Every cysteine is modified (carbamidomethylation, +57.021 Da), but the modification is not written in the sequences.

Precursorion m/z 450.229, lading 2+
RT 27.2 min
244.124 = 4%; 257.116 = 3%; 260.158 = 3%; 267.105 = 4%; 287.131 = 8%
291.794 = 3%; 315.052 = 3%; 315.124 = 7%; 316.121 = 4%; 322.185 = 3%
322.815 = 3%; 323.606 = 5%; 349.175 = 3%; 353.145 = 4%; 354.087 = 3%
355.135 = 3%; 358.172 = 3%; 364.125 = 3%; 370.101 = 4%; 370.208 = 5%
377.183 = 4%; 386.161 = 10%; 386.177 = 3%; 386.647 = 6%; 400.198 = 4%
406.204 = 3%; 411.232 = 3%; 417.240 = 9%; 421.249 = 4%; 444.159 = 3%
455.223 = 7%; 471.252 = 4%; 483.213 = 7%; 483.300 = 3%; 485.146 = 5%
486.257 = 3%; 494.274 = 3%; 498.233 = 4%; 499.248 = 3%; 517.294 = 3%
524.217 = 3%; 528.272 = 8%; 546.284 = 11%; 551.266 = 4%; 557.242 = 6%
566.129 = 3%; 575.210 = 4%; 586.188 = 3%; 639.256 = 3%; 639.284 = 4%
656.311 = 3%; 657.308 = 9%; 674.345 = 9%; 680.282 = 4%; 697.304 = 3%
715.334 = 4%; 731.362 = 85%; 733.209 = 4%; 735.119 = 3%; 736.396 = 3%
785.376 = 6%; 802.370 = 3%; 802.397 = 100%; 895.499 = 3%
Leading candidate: PAGQEIER - near certain
Theoretical neutral mass: 898.4508 Da; Matched intensity: 60%; Cleavages seen: 5 of 7; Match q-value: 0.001; Termini: one end was not made by the enzyme
Explained peaks: 417.240 = y3 +IER, 546.284 = y4 +E, 674.345 = y5 +Q, 731.362 = y6 +G, 802.397 = y7 +A, 483.213 = b5, 287.131 = y2-NH3, 528.272 = y4-H2O, 657.308 = y5-NH3, 785.376 = y7-NH3, 455.223 = a5, 315.124 = int. GQE, 386.161 = int. AGQE

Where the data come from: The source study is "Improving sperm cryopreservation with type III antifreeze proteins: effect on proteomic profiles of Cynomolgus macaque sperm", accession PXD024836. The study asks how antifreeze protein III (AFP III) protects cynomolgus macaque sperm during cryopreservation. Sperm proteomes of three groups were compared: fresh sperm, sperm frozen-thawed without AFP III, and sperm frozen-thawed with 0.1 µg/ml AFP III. Recorded for this sample: organism: Macaca fascicularis; material: sperm. Digestion was done with trypsin. Instrument = timsTOF Pro.